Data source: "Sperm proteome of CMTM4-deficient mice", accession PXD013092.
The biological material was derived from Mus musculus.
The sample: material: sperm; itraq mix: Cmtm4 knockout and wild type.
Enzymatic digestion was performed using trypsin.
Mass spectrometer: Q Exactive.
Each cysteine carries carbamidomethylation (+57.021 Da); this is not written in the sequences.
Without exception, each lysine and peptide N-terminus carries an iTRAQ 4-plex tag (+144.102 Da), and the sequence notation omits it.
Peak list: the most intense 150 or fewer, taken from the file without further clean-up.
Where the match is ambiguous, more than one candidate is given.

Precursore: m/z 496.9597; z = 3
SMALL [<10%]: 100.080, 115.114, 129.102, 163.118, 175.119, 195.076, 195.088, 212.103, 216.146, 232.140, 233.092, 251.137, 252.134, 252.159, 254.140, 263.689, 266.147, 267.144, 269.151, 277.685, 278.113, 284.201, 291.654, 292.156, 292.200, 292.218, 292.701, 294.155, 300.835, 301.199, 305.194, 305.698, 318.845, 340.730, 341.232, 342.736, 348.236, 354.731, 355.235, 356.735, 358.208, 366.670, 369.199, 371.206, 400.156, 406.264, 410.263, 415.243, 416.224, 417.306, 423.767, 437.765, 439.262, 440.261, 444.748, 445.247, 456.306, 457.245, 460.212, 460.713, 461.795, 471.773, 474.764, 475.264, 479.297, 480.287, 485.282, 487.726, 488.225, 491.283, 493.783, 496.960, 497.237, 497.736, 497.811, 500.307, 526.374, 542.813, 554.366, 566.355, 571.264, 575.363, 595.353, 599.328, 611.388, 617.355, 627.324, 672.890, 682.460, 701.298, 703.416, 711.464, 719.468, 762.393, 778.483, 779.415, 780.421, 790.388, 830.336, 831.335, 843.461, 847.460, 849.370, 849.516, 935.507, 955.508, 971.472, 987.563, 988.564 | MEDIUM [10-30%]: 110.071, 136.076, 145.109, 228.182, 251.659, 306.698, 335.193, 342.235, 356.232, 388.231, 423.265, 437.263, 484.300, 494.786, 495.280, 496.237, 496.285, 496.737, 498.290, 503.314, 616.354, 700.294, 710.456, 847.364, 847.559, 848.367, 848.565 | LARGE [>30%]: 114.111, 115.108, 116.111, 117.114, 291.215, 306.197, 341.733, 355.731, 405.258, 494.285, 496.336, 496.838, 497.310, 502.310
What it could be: {"KHGVYNPNK": 0.99}
Elemental formula: C59[13C]9H109N18[15N]3O16
Theoretical neutral mass: 1487.8574 Da
Mass error: -0.1 ppm
Share of listed intensity explained: 52%
Cleavages seen: 8 of 8
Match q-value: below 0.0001
Observed mass: 1487.857 Da
Order taken from the database: none
Assignments: 291.215 (y1) | 405.258 (y2) | 502.310 (y3) | 251.659 (y3^2) | 616.354 (y4) | 779.415 (y5) | 935.507 (y7) | 417.306 (b1) | 554.366 (b2) | 277.685 (b2^2) | 611.388 (b3) | 306.197 (b3^2) | 710.456 (b4) | 355.731 (b4^2) | 437.263 (b5^2) | 987.563 (b6) | 494.285 (b6^2) | 542.813 (b7^2) | 388.231 (y2-17) | 484.300 (y3-18) | 485.282 (y3-17) | 599.328 (y4-17) | 762.393 (y5-17) | 526.374 (a2) | 682.460 (a4) | 491.283 (parent-17^3) | 496.960 (parent^3) | 195.088 (internal HG) | 212.103 (internal NP) | 278.113 (internal YN) | 294.155 (internal HGV) | 110.071 (imm H) | 136.076 (imm Y) | 145.109 (intact tag) | 114.111 (reporter) | 115.108 (reporter) | 115.114 (reporter) | 116.111 (reporter) | 117.114 (reporter) | 252.159 (y3^2 13C) | 306.698 (b3^2 13C) | 356.232 (b4^2 13C) | 356.735 (b4^2 13C2) | 406.264 (y2 13C) | 437.765 (b5^2 13C) | 494.786 (b6^2 13C) | 503.314 (y3 13C) | 617.355 (y4 13C) | 711.464 (b4 13C) | 780.421 (y5 13C) | 988.564 (b6 13C)